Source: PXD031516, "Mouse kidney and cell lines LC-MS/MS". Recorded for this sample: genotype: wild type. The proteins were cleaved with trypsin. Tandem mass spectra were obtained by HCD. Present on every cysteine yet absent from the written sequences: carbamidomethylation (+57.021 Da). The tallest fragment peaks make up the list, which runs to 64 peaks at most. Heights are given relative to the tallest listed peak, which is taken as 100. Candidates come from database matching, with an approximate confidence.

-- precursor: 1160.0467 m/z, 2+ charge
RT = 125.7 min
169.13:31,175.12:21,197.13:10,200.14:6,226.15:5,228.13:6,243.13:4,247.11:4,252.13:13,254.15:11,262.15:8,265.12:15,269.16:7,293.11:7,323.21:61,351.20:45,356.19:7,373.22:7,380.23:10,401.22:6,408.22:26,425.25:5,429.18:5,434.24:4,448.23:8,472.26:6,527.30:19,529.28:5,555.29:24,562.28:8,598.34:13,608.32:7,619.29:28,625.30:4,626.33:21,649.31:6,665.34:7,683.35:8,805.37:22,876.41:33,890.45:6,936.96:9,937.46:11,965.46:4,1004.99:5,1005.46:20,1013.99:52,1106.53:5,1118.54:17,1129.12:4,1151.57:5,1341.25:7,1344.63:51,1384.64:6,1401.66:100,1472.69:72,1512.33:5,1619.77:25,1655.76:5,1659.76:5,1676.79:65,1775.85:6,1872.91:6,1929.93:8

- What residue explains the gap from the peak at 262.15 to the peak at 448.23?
  Peak-to-peak difference 186.08; matches tryptophan (W), residue mass 186.08.

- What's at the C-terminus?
  Residue: arginine (R).

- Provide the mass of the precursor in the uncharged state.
  The expression (m/z − 1.00728) × 2 evaluates to 2318.079 Da.

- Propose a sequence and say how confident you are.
  EYPGPVGFAGPELEAWGNWSR
Est. probability: 0.99

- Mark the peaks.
  int PV-CO	169.13
y1	175.12
int PV	197.13
int EL	243.13
int PGP	252.13
int GPV	254.15
y2	262.15
a2	265.12
b2	293.11
int PGPV	351.20
int PVGF	401.22
int PGPVG	408.22
b4-H2O	429.18
y3	448.23
int PVGFA	472.26
int PVGFAG	529.28
int PGPVGF	555.29
y4	562.28
y5	619.29
b6-H2O	625.30
y6	805.37
y7	876.41
y17 2+	936.96
y17 2+ isotope	937.46
y18 2+	965.46
y19-H2O 2+	1004.99
y8	1005.46
y19 2+	1013.99
y9	1118.54
y11	1344.63
y12-NH3	1384.64
y12	1401.66
y13	1472.69
y14	1619.77
y15-NH3	1659.76
y15	1676.79
y16	1775.85
y17	1872.91
y18	1929.93

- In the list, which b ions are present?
  b2.